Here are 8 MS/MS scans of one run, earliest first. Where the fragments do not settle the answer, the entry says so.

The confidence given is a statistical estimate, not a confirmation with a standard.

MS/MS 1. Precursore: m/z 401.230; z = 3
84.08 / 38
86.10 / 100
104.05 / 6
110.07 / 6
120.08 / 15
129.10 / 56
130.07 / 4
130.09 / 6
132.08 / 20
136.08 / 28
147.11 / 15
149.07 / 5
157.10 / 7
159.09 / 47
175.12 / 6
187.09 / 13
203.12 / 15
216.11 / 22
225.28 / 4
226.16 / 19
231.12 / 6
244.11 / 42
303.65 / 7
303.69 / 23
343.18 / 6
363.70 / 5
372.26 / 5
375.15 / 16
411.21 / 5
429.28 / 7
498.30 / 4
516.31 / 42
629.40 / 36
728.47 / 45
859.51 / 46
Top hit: VGWMVLSGPKK (secure)
Molecular formula: C56H92N14O13S
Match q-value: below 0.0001
Protein's organism: Streptococcus mutans
Interpreted peaks:
m/z 84.08: immonium K-NH3
m/z 86.10: immonium L/I
m/z 104.05: immonium M
m/z 129.10: a(2)
m/z 130.09: y(1)-NH3
m/z 147.11: y(1)
m/z 157.10: b(2)
m/z 159.09: immonium W
m/z 203.12: int. MV-CO
m/z 216.11: int. GW-CO
m/z 226.16: int. PK
m/z 231.12: int. MV
m/z 244.11: int. GW
m/z 343.18: b(3)
m/z 372.26: y(3)
m/z 375.15: int. GWM
m/z 429.28: y(4)
m/z 498.30: y(5)-H2O
m/z 516.31: y(5)
m/z 629.40: y(6)
m/z 728.47: y(7)
m/z 859.51: y(8)

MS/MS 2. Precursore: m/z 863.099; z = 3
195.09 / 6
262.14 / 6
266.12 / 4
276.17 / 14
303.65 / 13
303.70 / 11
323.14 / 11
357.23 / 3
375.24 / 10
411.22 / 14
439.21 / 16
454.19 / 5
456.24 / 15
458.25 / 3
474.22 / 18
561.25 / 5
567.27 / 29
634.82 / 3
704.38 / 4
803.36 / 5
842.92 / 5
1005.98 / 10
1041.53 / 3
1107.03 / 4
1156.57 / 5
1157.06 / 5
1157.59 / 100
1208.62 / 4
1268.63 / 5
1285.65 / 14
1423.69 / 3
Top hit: FKVMAPNDPDRTVTVIGNASPDDK (probable)
Molecular formula: C111H179N31O38S
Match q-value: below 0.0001
Protein's organism: Streptococcus mutans
Interpreted peaks:
m/z 262.14: y(2)
m/z 276.17: b(2)
m/z 357.23: b(3)-H2O
m/z 375.24: b(3)
m/z 474.22: y(4)
m/z 561.25: y(5)
m/z 803.36: y(8)
m/z 842.92: y(16)(2+)
m/z 1005.98: y(19)(2+)
m/z 1041.53: y(20)(2+)
m/z 1107.03: y(21)(2+)
m/z 1156.57: y(22)(2+)
Apparently also in the isolation window: IMGHQPENIVVEMAR (2+, m/z 862.43): b(4) 439.21, b(5) 567.27, y(6) 704.38, y(10) 1157.59, y(11) 1285.65

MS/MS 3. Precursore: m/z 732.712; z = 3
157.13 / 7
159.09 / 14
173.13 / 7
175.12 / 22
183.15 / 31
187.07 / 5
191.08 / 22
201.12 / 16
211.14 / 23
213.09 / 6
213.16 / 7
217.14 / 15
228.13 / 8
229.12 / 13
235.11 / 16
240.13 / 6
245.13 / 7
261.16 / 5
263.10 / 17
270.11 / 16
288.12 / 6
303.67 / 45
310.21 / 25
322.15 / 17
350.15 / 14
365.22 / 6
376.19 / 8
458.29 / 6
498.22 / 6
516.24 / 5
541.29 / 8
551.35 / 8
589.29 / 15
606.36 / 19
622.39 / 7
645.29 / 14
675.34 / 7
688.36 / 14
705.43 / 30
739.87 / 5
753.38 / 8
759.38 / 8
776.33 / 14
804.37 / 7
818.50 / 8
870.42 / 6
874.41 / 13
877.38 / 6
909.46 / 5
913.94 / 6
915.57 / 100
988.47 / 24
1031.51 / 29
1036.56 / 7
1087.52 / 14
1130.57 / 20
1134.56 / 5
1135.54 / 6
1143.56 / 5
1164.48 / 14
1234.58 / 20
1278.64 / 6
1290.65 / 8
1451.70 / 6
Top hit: EEKEFMTGETVPIVLQAFK (probable)
Molecular formula: C100H158N22O31S
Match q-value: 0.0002
Protein's organism: Streptococcus mutans
Interpreted peaks:
m/z 270.11: int. TGE-H2O
m/z 288.12: int. TGE
m/z 310.21: int. VPI
m/z 365.22: y(3)
m/z 458.29: y(8)(2+)
m/z 498.22: b(4)-H2O
m/z 551.35: int. PIVLQ
m/z 606.36: y(5)
m/z 622.39: int. PIVLQA
m/z 645.29: b(5)-H2O
m/z 705.43: y(6)
m/z 776.33: b(6)-H2O
m/z 877.38: b(7)-H2O
m/z 915.57: y(8)
m/z 1164.48: b(10)-H2O
Apparently also in the isolation window: YWASLGDGIFVNDAFGTAHR (3+, m/z 733.02): y(1) 175.12, b(2) 350.15, y(5) 541.29, y(8) 874.41, y(9) 988.47, y(10) 1087.52

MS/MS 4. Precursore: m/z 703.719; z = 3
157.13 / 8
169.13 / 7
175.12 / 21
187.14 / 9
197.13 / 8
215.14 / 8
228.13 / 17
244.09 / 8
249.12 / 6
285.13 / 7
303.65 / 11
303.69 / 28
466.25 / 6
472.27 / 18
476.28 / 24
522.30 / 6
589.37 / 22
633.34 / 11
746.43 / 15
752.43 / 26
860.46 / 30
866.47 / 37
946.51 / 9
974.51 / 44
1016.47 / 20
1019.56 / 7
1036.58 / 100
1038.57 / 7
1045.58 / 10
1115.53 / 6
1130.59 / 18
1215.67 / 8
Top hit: DRLTFLNNVGLNYLTLSR (secure)
Molecular formula: C94H153N27O28
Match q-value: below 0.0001
Protein's organism: Streptococcus mutans
Interpreted peaks:
m/z 175.12: y(1)
m/z 187.14: int. LT-CO
m/z 197.13: int. LT-H2O
m/z 215.14: int. LT
m/z 228.13: int. LN
m/z 249.12: int. TF
m/z 476.28: y(4)
m/z 589.37: y(5)
m/z 633.34: b(5)
m/z 746.43: b(6)
m/z 752.43: y(6)
m/z 860.46: b(7)
m/z 866.47: y(7)
m/z 946.51: a(8)
m/z 974.51: b(8)
m/z 1036.58: y(9)
m/z 1130.59: b(10)

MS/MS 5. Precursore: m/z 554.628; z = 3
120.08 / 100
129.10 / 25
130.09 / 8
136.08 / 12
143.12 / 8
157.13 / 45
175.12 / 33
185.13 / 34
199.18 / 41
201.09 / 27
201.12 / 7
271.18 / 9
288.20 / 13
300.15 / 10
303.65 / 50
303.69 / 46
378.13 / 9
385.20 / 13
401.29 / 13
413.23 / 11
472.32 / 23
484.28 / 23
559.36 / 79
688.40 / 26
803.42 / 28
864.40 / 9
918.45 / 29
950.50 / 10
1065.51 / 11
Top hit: ALAEVLFDDESALIR (secure)
Molecular formula: C74H120N18O25
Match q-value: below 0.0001
Protein's organism: Streptococcus mutans
Interpreted peaks:
m/z 120.08: immonium F
m/z 157.13: a(2)
m/z 175.12: y(1)
m/z 185.13: b(2)
m/z 201.09: int. AE
m/z 271.18: y(2)-NH3
m/z 288.20: y(2)
m/z 300.15: int. AEV
m/z 378.13: int. FDD
m/z 385.20: b(4)
m/z 401.29: y(3)
m/z 413.23: int. LAEV
m/z 472.32: y(4)
m/z 484.28: b(5)
m/z 559.36: y(5)
m/z 688.40: y(6)
m/z 803.42: y(7)
m/z 918.45: y(8)
m/z 1065.51: y(9)

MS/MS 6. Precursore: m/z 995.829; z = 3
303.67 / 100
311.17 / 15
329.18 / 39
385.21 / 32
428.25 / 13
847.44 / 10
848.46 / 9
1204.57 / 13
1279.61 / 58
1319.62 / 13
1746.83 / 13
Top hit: AKEVPELDDELAKDIDEEVETLDELK (uncertain)
Interpreted peaks:
m/z 311.17: b(3)-H2O
m/z 329.18: b(3)
m/z 428.25: b(4)
m/z 847.44: y(7)
m/z 1279.61: y(22)(2+)
m/z 1319.62: y(11)

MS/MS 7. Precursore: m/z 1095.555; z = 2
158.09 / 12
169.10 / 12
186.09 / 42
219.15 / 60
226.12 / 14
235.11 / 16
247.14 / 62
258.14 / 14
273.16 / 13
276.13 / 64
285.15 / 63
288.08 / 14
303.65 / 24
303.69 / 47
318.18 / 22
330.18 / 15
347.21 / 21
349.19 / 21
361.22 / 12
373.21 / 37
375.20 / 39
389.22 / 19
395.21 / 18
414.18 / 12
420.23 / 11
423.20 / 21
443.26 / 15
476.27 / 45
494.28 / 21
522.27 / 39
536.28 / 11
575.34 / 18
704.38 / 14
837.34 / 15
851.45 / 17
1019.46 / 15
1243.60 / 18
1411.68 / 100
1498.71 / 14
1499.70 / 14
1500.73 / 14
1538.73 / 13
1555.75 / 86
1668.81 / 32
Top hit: FVAGFIGSPAMNFFEVTVEK (secure)
Molecular formula: C104H152N22O28S
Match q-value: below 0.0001
Protein's organism: Streptococcus mutans
Interpreted peaks:
m/z 169.10: int. PA
m/z 219.15: a(2)
m/z 247.14: b(2)
m/z 258.14: y(2)-H2O
m/z 318.18: b(3)
m/z 347.21: a(4)
m/z 375.20: b(4)
m/z 389.22: int. AGFI
m/z 476.27: y(4)
m/z 494.28: a(5)
m/z 522.27: b(5)
m/z 575.34: y(5)
m/z 704.38: y(6)
m/z 851.45: y(7)
m/z 1243.60: y(10)
m/z 1411.68: y(12)
m/z 1498.71: y(13)
m/z 1538.73: y(14)-NH3
m/z 1555.75: y(14)
m/z 1668.81: y(15)

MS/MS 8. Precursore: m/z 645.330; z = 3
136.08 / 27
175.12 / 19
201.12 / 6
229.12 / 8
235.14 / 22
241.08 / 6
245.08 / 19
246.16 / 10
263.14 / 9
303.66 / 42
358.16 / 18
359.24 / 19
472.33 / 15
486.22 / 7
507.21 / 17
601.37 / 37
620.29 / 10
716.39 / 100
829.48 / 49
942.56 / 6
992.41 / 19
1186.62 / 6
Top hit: YVEDIQEDLLDELLAR (secure)
Molecular formula: C85H136N20O31
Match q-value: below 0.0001
Protein's organism: Streptococcus mutans
Interpreted peaks:
m/z 136.08: immonium Y
m/z 175.12: y(1)
m/z 201.12: int. VE-CO
m/z 229.12: int. VE
m/z 235.14: a(2)
m/z 245.08: int. ED
m/z 246.16: y(2)
m/z 263.14: b(2)
m/z 358.16: int. EDI
m/z 359.24: y(3)
m/z 472.33: y(4)
m/z 486.22: int. EDIQ
m/z 507.21: b(4)
m/z 601.37: y(5)
m/z 620.29: b(5)
m/z 716.39: y(6)
m/z 829.48: y(7)
m/z 942.56: y(8)
m/z 992.41: b(8)
m/z 1186.62: y(10)

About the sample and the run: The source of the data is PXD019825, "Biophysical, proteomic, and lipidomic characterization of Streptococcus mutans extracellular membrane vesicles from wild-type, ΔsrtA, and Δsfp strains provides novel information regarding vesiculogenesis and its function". Species sampled: Streptococcus mutans serotype C. Experimental condition: material: cytoplasmic membrane; medium: Terleckyj defined medium; genotype: wild type. Proteolysis was carried out with trypsin. Source instrument: Q Exactive HF.